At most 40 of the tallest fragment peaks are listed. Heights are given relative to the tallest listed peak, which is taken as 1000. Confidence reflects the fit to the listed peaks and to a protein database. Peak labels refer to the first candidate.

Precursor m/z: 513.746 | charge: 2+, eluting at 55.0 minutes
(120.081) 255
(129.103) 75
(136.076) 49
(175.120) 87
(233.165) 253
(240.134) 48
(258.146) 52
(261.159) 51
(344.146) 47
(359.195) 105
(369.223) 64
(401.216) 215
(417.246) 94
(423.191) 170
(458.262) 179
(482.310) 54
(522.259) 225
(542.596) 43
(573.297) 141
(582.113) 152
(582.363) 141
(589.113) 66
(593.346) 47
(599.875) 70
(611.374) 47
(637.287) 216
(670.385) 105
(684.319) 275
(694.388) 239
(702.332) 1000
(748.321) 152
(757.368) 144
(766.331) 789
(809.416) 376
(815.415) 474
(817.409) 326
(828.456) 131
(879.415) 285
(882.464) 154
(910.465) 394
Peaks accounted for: 702.332 y(6)-CH4SO, 766.331 y(6), 815.415 y(7)-CH4SO, 879.415 y(7), 120.081 imm(F), 233.165 a(2), 522.259 y(4), 637.287 y(5), 458.262 y(4)-CH4SO, 423.191 y(3), 748.321 y(6)-H2O, 359.195 y(3)-CH4SO, 129.103 y(1)-H2O, 258.146 y(2)-H2O, 261.159 b(2), 344.146 int(EDV)
Potential peptides:
1. FLEDVM(ox)EK: confident, 99%
Theoretical neutral mass: 1025.4739 Da; Bond coverage: 5 of 7; Order not shown by the fragments: M6-K8

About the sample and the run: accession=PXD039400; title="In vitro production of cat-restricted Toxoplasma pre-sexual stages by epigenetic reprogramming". Organisms in this study: Homo sapiens and Toxoplasma gondii RH. Recorded for this sample: strain: RH AP2XII-1 mAID / AP2XI-2 mAID; material: infected human foreskin fibroblast cells; genotype: AP2XII-1 and AP2XI-2 conditional double knockdown (auxin-inducible degron); treatment: indole-3-acetic acid (AP2 depletion); time: 48 h; medium: DMEM with 10% fetal bovine serum. The proteins had been digested by trypsin. Source instrument: Q Exactive HF.